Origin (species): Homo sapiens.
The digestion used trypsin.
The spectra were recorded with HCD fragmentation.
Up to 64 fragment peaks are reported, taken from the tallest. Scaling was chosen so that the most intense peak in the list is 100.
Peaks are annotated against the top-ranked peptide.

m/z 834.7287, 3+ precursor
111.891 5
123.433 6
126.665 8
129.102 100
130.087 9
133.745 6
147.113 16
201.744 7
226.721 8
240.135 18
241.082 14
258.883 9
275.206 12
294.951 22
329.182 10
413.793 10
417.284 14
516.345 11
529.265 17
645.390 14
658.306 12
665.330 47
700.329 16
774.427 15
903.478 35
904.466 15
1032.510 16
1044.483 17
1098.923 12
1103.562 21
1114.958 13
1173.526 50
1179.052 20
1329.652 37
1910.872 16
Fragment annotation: 147.113 is y1 | 275.206 is y2 | 417.284 is y4 | 516.345 is y5 | 645.390 is y6 | 774.427 is y7 | 903.478 is y8 | 1032.510 is y9 | 1103.562 is y10 | 1329.652 is y12 | 665.330 is y12(2+) | 329.182 is b3 | 529.265 is b5 | 658.306 is b6 | 1044.483 is b9 | 1173.526 is b10 | 129.102 is y1-H2O | 130.087 is y1-NH3 | 1179.052 is y21-NH3(2+) | 240.135 is b2-H2O
Candidate sequences:
1. KEAAEEKEEEPEAEEEEVAAKK, 99%
Formula: C104H168N26O45 | Monoisotopic mass: 2501.1657 Da | Error: -0.6 ppm | Explained intensity: 75% | Cleavages seen: 14 of 21 | Observed mass: 2501.164 Da